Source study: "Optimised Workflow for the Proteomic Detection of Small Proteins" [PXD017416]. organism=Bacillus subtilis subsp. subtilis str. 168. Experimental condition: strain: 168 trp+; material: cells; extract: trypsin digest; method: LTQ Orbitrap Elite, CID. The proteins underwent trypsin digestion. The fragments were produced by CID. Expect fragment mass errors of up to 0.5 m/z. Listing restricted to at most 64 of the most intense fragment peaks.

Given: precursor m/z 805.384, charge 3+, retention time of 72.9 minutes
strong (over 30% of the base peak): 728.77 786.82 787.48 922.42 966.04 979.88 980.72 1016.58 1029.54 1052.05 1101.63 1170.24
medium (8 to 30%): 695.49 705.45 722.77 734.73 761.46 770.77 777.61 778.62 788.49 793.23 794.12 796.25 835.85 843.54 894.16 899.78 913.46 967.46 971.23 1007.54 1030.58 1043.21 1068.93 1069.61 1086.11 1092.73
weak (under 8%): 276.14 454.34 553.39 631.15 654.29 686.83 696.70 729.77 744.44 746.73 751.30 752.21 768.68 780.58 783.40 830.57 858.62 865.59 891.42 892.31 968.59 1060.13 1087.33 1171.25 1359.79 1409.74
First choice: IVVATSGTLYPTSYHDTDSGSDK (probable, 90%)
PTMs: none
Bond coverage: 10 of 22
Protein: Probable ABC transporter extracellular-binding protein YckB (yckB, P42400)
Location: 47-69
Measured neutral mass: 2413.130 Da
Order not shown by the fragments: I1-V2, P11-H15, D16-K23
Annotation: 553.39 b(6)-H2O; 705.45 y(13)++; 734.73 y(21)+++; 786.82 y(14)++; 796.25 b(15)++; 843.54 y(15)++; 894.16 y(16)++; 913.46 y(17)-H2O++; 922.42 y(17)++; 966.04 y(18)++; 1007.54 y(19)-H2O++; 1016.58 y(19)++; 1043.21 y(20)-H2O++; 1052.05 y(20)++; 1092.73 y(21)-H2O++; 1101.63 y(21)++; 1409.74 y(13)